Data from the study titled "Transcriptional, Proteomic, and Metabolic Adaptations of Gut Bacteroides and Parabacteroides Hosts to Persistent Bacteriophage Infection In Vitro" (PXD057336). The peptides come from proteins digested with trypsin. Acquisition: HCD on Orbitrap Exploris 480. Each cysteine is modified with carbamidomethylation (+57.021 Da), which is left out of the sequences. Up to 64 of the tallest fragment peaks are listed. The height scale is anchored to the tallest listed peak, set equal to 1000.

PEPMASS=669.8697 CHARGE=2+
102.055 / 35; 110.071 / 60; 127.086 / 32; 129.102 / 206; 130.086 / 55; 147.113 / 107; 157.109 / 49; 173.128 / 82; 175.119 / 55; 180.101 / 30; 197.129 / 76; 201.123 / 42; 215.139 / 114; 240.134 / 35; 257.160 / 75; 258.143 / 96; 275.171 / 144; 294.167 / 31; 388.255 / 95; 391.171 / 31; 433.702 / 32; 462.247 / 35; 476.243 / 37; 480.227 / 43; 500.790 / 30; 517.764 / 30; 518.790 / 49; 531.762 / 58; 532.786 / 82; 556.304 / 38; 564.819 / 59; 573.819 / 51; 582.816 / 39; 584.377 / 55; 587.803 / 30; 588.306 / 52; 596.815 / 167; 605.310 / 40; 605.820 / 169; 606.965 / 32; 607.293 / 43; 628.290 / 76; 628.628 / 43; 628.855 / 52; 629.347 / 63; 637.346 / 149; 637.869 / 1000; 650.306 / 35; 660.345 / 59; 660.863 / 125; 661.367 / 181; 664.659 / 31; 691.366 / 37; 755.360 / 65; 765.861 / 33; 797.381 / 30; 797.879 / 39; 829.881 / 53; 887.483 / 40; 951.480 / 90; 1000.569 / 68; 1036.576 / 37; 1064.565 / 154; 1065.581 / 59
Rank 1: RHGEM(+15.99)KPVIQK (firm, 99%)
Intensity explained: 62% | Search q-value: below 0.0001 | Residues the ladder does not order: R1-H2, G3-E4, M5-K6, P7-V8
Fragment assignments:
102.055 / 35 immonium E; 110.071 / 60 immonium H; 127.086 / 32 unknown; 129.102 / 206 y1-H2O; 130.086 / 55 y1-NH3; 147.113 / 107 y1; 157.109 / 49 unknown; 173.128 / 82 unknown; 175.119 / 55 unknown; 180.101 / 30 unknown; 197.129 / 76 unknown; 201.123 / 42 unknown; 215.139 / 114 unknown; 240.134 / 35 unknown; 257.160 / 75 y2-H2O; 258.143 / 96 y2-NH3; 275.171 / 144 y2; 294.167 / 31 b2; 388.255 / 95 y3; 391.171 / 31 unknown; 433.702 / 32 unknown; 462.247 / 35 unknown; 476.243 / 37 b8²⁺; 480.227 / 43 b4; 500.790 / 30 unknown; 517.764 / 30 unknown; 518.790 / 49 unknown; 531.762 / 58 unknown; 532.786 / 82 b9²⁺; 556.304 / 38 unknown; 564.819 / 59 unknown; 573.819 / 51 unknown; 582.816 / 39 y10-H2O²⁺; 584.377 / 55 y5; 587.803 / 30 unknown; 588.306 / 52 b10-NH3²⁺; 596.815 / 167 b10²⁺; 605.310 / 40 unknown; 605.820 / 169 unknown; 606.965 / 32 unknown; 607.293 / 43 unknown; 628.290 / 76 unknown; 628.628 / 43 unknown; 628.855 / 52 unknown; 629.347 / 63 unknown; 637.346 / 149 unknown; 637.869 / 1000 p-CH4SO²⁺; 650.306 / 35 unknown; 660.345 / 59 unknown; 660.863 / 125 p-H2O²⁺; 661.367 / 181 p-H2O²⁺+i; 664.659 / 31 unknown; 691.366 / 37 b6-CH4SO; 755.360 / 65 b6; 765.861 / 33 unknown; 797.381 / 30 unknown; 797.879 / 39 unknown; 829.881 / 53 unknown; 887.483 / 40 b8-CH4SO; 951.480 / 90 b8; 1000.569 / 68 b9-CH4SO; 1036.576 / 37 a9; 1064.565 / 154 b9; 1065.581 / 59 unknown